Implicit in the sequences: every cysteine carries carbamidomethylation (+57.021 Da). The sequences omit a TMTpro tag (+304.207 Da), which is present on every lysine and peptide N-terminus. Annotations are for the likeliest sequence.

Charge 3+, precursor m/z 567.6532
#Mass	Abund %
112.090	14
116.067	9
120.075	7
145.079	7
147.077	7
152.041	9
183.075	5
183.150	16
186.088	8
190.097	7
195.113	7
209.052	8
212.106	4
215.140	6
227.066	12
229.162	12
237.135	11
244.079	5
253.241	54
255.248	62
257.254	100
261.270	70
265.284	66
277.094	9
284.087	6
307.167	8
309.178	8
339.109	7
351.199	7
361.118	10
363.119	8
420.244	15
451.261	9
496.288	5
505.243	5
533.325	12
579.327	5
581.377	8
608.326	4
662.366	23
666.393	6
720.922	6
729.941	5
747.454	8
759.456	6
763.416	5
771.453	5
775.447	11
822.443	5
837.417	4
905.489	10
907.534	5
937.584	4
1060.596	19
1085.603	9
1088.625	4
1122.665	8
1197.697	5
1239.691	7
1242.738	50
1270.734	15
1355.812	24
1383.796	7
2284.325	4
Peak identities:
420.244,b1
533.325,b2
579.327,b7++
662.366,b3
720.922,b10++
747.454,a4
775.447,b4
1060.596,b6
1242.738,a8
1270.734,b8
Call: DLEIERPILGQN 90%
Modified residues: only the fixed ones; Calculated mass: 1699.9429 Da; Precursor error: -3.0 ppm; Backbone bonds with an ion: 8 of 11; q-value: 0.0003; Termini: one end was not made by the enzyme; Residues whose order the peaks leave open: E5-R6, L9-G10, Q11-N12

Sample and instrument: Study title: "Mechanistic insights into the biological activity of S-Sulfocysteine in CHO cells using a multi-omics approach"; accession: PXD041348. The specimen is from Cricetulus griseus. Conditions of this sample: run type: fraction series; strain: CHO-K1 GS; material: cells; extract: tryptic peptides, high pH reversed-phase fraction; fraction: fraction 1. Proteins were cut into peptides with trypsin. The experiment used timsTOF Pro as its mass spectrometer.